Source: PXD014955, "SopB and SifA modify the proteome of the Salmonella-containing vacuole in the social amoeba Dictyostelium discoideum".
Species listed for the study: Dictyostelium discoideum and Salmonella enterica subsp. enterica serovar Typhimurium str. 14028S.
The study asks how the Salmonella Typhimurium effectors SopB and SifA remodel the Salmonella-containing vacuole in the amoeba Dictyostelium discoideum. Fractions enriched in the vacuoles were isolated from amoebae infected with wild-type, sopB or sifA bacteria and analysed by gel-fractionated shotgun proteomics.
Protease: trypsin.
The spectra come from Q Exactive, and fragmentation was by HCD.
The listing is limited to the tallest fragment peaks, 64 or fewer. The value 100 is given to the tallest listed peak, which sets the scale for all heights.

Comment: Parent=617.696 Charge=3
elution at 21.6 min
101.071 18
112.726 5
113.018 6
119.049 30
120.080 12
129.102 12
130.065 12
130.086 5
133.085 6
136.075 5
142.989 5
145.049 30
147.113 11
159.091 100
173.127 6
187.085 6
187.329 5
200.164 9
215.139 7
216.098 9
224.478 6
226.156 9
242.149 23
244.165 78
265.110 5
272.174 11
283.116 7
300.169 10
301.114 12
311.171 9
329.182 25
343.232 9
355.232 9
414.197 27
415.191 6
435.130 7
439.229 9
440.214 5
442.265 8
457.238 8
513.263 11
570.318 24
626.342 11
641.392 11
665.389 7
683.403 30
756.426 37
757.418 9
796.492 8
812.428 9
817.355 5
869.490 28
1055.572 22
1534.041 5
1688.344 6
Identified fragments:
- 101.07: imm. Q
- 129.10: y1-H2O
- 130.09: y1-NH3
- 147.11: y1
- 159.09: imm. W
- 173.13: a2
- 216.10: int. SQ
- 226.16: y2-H2O
- 242.15: int. QI
- 244.17: y2
- 272.17: int. IW-CO
- 300.17: int. IW
- 301.11: int. DGQ
- 311.17: b3-H2O
- 329.18: b3
- 343.23: y3
- 355.23: int. IQL
- 414.20: int. LDGQ
- 442.27: b4
- 457.24: int. SQIQ
- 570.32: b5
- 641.39: y6
- 665.39: b6-H2O
- 683.40: b6
- 756.43: y7
- 796.49: b7
- 869.49: y15++
- 1055.57: y9
Rank 1: ISQIQLIWLDGQLVPK, 0.99
Chemical formula: C87H143N21O23 | Precursor neutral mass: 1850.066 Da | Order taken from the database: S2-Q3, W8-L9, G11-L13